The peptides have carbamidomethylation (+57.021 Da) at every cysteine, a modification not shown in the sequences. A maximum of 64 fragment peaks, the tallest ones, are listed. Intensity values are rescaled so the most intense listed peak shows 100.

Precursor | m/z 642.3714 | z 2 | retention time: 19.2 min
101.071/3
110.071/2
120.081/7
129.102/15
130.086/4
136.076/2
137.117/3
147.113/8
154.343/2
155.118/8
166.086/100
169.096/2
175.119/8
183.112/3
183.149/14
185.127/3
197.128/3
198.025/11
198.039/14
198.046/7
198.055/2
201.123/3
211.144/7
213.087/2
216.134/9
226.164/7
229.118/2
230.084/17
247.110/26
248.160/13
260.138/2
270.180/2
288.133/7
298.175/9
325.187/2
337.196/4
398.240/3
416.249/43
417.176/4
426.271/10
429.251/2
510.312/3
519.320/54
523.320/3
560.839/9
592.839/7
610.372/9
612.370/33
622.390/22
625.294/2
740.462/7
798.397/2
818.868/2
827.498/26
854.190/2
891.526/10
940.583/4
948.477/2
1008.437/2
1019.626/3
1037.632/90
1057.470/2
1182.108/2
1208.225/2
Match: VM(ox)PLSKPVPATK, 99%
PTMs: oxidation on M2
Elemental formula: C58H102N14O16S
Monoisotopic mass: 1282.7319 Da
Precursor mass error: -2.8 ppm
Matched intensity: 64%
Protein: Kinesin-like protein KIF1A (KIF1A, Q12756)
Residues: 1106-1117
Neutral mass: 1282.728 Da
Explained peaks:
| m/z | ion |
|---|---|
| 1037.632 | y_10 |
| 519.320 | y_10(2+) |
| 416.249 | y_4 |
| 612.370 | y_6 |
| 827.498 | y_8 |
| 247.110 | b_2 |
| 622.390 | internal-PLSKPV |
| 129.102 | y_1-H2O |
| 183.149 | internal-PL-CO |
| 248.160 | y_2 |
| 426.271 | internal-PLSK |
| 298.175 | y_6-NH3(2+) |
| 560.839 | y_11-CH4SO(2+) |
| 610.372 | precursor-CH4SO(2+) |
| 216.134 | internal-SK |
| 147.113 | y_1 |
| 211.144 | internal-PL |
| 740.462 | y_7 |
| 592.839 | y_11(2+) |
| 130.086 | y_1-NH3 |
| 940.583 | y_9 |
| 1019.626 | y_10-H2O |
| 183.112 | b_2-CH4SO |
| 201.123 | internal-LS |
| 510.312 | y_10-H2O(2+) |
| 197.128 | internal-PV |
| 523.320 | internal-PLSKP |
| 398.240 | y_4-H2O |
| 169.096 | internal-PA |

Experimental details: Organism of origin: Homo sapiens. Experimental condition: strain: HEK293; material: cells; extract: total proteome; method: SILAC labelling; fraction: 02. The protein sample was treated with trypsin for digestion. Precursors were fragmented using HCD.